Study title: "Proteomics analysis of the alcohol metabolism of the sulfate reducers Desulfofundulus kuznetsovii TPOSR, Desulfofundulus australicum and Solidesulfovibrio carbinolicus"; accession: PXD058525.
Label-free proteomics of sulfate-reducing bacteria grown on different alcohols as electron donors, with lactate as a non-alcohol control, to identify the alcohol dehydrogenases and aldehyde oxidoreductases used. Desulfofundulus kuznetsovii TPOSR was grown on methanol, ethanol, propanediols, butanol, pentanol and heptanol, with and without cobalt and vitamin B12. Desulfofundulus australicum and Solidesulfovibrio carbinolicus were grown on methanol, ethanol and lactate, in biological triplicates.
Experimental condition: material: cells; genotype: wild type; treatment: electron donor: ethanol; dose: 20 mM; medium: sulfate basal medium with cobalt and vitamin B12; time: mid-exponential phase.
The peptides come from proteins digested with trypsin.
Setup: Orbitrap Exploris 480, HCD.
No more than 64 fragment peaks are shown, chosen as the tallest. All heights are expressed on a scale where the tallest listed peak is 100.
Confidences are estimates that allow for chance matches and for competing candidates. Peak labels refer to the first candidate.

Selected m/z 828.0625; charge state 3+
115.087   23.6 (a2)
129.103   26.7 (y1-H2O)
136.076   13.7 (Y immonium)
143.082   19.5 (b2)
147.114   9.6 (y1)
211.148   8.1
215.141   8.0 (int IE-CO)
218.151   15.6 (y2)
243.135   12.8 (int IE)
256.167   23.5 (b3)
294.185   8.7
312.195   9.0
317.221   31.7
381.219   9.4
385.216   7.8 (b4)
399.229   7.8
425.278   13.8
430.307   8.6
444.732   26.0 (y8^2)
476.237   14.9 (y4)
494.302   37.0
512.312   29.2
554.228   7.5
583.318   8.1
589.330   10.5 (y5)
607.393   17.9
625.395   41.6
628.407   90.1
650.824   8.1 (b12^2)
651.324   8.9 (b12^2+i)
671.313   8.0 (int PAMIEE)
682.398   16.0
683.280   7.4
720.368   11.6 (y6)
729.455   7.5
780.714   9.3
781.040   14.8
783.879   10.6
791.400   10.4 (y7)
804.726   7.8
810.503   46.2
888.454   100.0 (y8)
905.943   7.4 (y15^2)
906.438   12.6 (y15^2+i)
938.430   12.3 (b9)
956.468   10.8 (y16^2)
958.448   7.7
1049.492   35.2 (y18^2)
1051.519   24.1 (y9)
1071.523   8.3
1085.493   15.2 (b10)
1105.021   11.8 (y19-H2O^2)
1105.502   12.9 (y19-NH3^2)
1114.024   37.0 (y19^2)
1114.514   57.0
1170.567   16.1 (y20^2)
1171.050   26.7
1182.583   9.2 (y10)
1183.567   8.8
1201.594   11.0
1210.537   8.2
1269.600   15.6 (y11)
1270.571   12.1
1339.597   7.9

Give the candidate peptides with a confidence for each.
AAIEGETHEFKSMYPAMIEEAK
Reliability: very strong

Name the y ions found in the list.
y1, y2, y4, y5, y6, y7, y8, y9, y10, y11, y15, y16, y18, y19 and y20.

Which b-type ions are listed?
b2, b3, b4, b9, b10 and b12.

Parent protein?
Rubrerythrin (C3Y92_09105, A0A4P6HKD0, Solidesulfovibrio carbinolicus), residues 71 to 92.

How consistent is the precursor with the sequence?
The deviation from the calculated m/z of 828.0591 is +4.1 ppm.